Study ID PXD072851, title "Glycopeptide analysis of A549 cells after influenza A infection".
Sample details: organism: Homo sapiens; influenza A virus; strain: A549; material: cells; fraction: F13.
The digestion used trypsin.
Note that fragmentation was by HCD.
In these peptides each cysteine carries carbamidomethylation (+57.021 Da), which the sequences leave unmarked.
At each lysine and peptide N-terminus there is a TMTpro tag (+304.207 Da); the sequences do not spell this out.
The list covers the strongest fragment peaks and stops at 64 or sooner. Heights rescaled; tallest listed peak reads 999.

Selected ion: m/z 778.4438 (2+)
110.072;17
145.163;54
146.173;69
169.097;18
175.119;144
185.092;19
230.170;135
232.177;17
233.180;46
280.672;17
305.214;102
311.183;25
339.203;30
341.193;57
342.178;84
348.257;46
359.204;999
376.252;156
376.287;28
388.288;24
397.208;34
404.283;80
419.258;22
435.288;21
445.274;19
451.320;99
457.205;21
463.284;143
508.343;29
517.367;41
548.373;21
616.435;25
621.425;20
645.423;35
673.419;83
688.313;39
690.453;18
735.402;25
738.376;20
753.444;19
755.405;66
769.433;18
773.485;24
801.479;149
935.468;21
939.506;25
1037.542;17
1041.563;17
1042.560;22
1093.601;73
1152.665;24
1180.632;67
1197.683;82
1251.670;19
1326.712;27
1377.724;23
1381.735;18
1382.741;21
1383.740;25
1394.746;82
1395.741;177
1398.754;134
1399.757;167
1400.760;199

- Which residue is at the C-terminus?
  Arginine, R.

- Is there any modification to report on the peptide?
  None.

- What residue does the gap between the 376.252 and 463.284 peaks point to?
  The gap amounts to 87.032; the matching residue is serine (S) at residue mass 87.032.

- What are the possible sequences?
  {"ASPIQPALDPSR": "firm"}

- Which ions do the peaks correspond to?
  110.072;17 ?
145.163;54 ?
146.173;69 ?
169.097;18 PA internal
175.119;144 y1
185.092;19 SP internal
230.170;135 ?
232.177;17 ?
233.180;46 ?
280.672;17 ?
305.214;102 intact tag
311.183;25 ?
339.203;30 PIQ internal
341.193;57 y3-H2O
342.178;84 y3-NH3
348.257;46 a1
359.204;999 y3
376.252;156 b1
376.287;28 ?
388.288;24 ?
397.208;34 PALD internal
404.283;80 ?
419.258;22 ?
435.288;21 a2
445.274;19 b2-H2O
451.320;99 ?
457.205;21 y4-NH3
463.284;143 b2
508.343;29 ?
517.367;41 ?
548.373;21 ?
616.435;25 ?
621.425;20 ?
645.423;35 a4
673.419;83 b4
688.313;39 ?
690.453;18 ?
735.402;25 ?
738.376;20 y7-NH3
753.444;19 ?
755.405;66 y7
769.433;18 precursor-H2O++
773.485;24 a5
801.479;149 b5
935.468;21 ?
939.506;25 ?
1037.542;17 ?
1041.563;17 ?
1042.560;22 ?
1093.601;73 y10
1152.665;24 ?
1180.632;67 y11
1197.683;82 b9
1251.670;19 ?
1326.712;27 ?
1377.724;23 ?
1381.735;18 ?
1382.741;21 ?
1383.740;25 ?
1394.746;82 ?
1395.741;177 ?
1398.754;134 ?
1399.757;167 ?
1400.760;199 ?

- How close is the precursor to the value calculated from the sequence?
  m/z (calc) = 778.4418; error = +2.6 ppm.

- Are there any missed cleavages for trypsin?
  Count: 0.